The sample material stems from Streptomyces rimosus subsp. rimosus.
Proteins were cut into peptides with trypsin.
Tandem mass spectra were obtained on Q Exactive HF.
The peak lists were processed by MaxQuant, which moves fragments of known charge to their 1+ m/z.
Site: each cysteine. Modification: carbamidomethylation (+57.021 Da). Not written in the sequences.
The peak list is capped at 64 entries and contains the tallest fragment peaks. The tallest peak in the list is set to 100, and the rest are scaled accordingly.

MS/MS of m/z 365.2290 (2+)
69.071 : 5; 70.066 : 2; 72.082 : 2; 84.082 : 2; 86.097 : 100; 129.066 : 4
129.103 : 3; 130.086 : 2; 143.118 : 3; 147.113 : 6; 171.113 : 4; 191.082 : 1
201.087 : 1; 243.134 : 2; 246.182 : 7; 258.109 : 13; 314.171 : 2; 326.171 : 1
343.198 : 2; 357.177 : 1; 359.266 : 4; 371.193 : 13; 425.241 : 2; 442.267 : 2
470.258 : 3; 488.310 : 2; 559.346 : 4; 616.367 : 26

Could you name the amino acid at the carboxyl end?
K = lysine.

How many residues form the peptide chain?
Its length is 7 residues.

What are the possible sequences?
IGAELVK [almost certain, 99%]

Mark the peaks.
147.113 (y1) | 246.182 (y2) | 359.266 (y3) | 488.310 (y4) | 559.346 (y5) | 616.367 (y6) | 171.113 (b2) | 371.193 (b4) | 129.103 (y1-H2O) | 130.086 (y1-NH3) | 143.118 (a2) | 343.198 (a4) | 129.066 (internal-GA) | 201.087 (internal-AE) | 243.134 (internal-EL) | 258.109 (internal-GAE) | 314.171 (internal-AEL) | 72.082 (imm(V)) | 84.082 (imm(K-NH3)) | 86.097 (imm(L/I))